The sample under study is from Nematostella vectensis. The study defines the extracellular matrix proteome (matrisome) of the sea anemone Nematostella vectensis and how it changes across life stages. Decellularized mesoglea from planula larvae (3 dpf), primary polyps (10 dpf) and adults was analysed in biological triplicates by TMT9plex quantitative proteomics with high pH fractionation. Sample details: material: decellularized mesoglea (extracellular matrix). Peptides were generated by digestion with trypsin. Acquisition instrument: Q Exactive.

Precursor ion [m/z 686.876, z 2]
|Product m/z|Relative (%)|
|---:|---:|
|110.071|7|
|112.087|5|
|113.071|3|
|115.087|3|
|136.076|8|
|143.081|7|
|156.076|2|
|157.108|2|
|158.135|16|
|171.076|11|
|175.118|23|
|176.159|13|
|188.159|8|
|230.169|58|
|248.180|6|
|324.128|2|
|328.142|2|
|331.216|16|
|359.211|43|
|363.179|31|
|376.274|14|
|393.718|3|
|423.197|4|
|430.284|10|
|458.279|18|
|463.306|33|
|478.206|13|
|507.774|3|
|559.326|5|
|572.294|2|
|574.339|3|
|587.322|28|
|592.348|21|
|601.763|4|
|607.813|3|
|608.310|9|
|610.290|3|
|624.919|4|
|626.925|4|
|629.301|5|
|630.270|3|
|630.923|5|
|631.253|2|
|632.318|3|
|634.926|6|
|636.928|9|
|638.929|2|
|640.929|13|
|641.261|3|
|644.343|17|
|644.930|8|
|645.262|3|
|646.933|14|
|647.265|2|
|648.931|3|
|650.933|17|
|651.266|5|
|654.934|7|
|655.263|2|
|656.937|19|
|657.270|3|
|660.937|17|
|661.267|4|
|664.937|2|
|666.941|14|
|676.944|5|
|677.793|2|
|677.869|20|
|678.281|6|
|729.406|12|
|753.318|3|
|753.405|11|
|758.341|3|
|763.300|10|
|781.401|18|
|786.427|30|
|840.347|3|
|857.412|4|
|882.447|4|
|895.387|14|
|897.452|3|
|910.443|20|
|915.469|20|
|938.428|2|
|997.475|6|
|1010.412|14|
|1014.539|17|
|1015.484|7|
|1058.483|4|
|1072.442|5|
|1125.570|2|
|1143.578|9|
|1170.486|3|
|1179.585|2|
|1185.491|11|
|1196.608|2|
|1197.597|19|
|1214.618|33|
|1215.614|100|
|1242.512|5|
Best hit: [TMT6plex]-EVEGHESK[TMT6plex], probability 0.99
Monoisotopic mass: 1371.7400 Da | Bonds covered: 7 of 7 | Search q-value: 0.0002 | Protein: Gelsolin-like domain-containing protein (NEMVEDRAFT_v1g98476, A7RZ88) | Location: 129-136 | Precursor neutral mass: 1371.737 Da
Peak assignments: 110.071 imm. H | 230.169 cleaved tag | 324.128 int(EGH) | 331.216 a1 | 359.211 b1 | 376.274 y1 | 393.718 y5++ | 423.197 int(VEGH) | 430.284 a2 | 458.279 b2 | 463.306 y2 | 507.774 y7++ | 559.326 a3 | 574.339 y3-H2O | 587.322 b3 | 592.348 y3 | 644.343 b4 | 677.869 p-H2O++ | 729.406 y4 | 753.405 a5 | 781.401 b5 | 786.427 y5 | 882.447 a6 | 897.452 y6-H2O | 910.443 b6 | 915.469 y6 | 997.475 b7 | 1014.539 y7